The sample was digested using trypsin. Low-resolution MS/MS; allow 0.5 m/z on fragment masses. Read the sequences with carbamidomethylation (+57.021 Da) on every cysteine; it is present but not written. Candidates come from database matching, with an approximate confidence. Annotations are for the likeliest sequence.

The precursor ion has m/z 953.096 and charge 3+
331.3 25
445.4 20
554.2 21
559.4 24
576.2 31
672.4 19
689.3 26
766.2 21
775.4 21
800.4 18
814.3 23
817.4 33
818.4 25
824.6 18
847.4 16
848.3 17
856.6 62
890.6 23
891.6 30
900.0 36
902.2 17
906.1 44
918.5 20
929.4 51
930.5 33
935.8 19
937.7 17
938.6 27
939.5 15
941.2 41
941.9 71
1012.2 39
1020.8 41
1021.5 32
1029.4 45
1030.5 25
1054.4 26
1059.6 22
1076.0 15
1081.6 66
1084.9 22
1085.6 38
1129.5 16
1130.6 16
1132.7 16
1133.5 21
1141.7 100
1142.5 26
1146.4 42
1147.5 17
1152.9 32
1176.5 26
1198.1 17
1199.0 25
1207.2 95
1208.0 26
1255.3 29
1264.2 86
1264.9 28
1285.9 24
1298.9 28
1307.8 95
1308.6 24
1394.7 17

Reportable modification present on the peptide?
No reportable modification.

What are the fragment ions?
331.3 = y3 +SPK; 445.4 = y4 +N; 576.2 = y5 +M; 689.3 = y6 +I; 817.4 = y7 +Q; 1059.6 = y9 +LE; 1146.4 = y10 +S; 1152.9 = y19 2+; 554.2 = b5; 814.3 = b7 +PY; 1029.4 = b9 +SQ; 1176.5 = b10 +F; 856.6 = b14 2+; 900.0 = b15 2+ +S; 1020.8 = b17 2+ +LE; 1084.9 = b18 2+ +Q; 1141.7 = b19 2+ +I; 1207.2 = b20 2+ +M; 1264.2 = b21 2+ +N; 1307.8 = b22 2+ +S; 672.4 = y6-NH3; 800.4 = y7-NH3; 1129.5 = y10-NH3; 847.4 = b14-H2O 2+; 1076.0 = b18-H2O 2+; 1132.7 = b19-H2O 2+; 1198.1 = b20-H2O 2+; 1030.5 = b9 M+1; 1147.5 = y10 M+1

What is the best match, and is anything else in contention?
HSTNNPYSQFQDEYSLEQIMNSPK [99%]

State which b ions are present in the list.
b5, b7, b9, b10, b14, b15, b17, b18, b19, b20, b21 and b22.

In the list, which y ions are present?
y3, y4, y5, y6, y7, y9, y10 and y19.

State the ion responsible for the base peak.
It is b19 2+ at m/z 1141.7: the first 19 residues (HSTNNPYSQFQDEYSLEQI), charge 2+.

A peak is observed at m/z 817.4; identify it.
The annotation at m/z 817.4 is y7, which stands for the last 7 residues (QIMNSPK), charge 1+.